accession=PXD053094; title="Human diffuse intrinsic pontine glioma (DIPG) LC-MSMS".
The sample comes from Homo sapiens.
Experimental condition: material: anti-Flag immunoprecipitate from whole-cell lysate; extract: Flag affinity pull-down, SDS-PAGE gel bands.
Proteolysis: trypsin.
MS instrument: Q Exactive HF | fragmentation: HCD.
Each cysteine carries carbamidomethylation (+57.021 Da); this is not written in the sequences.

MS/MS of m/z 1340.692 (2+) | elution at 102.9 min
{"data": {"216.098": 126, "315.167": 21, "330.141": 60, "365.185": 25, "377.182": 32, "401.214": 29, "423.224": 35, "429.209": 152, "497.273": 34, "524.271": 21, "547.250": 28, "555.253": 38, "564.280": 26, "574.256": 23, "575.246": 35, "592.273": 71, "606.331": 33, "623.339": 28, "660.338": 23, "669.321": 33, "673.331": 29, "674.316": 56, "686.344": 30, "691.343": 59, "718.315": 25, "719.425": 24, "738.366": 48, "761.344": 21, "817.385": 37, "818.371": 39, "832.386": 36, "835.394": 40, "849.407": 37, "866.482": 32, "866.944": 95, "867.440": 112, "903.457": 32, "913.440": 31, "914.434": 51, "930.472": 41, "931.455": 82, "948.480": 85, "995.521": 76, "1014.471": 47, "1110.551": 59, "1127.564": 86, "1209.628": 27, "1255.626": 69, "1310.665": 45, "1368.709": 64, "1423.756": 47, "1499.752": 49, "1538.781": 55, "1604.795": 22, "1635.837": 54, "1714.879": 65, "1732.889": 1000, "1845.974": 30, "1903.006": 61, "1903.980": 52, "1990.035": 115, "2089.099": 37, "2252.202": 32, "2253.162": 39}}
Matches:
  NTNVYVSGLPPDITVDEFIQLMSK	0.99
Mods: none | Chemical formula: C120H190N28O39S | Calculated mass: 2679.3466 Da | Share of listed intensity explained: 78% | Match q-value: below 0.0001 | Taxon: Homo sapiens | Stretches of unproven order: N1-T2, Q20-L21, M22-K24
Ion assignments: 365.185 y3 | 606.331 y5 | 719.425 y6 | 866.482 y7 | 995.521 y8 | 1110.551 y9 | 1209.628 y10 | 1310.665 y11 | 1423.756 y12 | 1538.781 y13 | 1635.837 y14 | 1732.889 y15 | 866.944 y15^2 | 1845.974 y16 | 1903.006 y17 | 1990.035 y18 | 2089.099 y19 | 216.098 b2 | 330.141 b3 | 429.209 b4 | 592.273 b5 | 691.343 b6 | 835.394 b8 | 948.480 b9 | 1714.879 y15-H2O | 574.256 b5-H2O | 575.246 b5-NH3 | 673.331 b6-H2O | 674.316 b6-NH3 | 761.344 b7-NH3 | 817.385 b8-H2O | 818.371 b8-NH3 | 930.472 b9-H2O | 931.455 b9-NH3 | 401.214 a4 | 564.280 a5 | 315.167 internal TNV | 377.182 internal NVY | 423.224 internal LPPD | 524.271 internal PPDIT | 623.339 internal PPDITV | 867.440 y15^2 iso1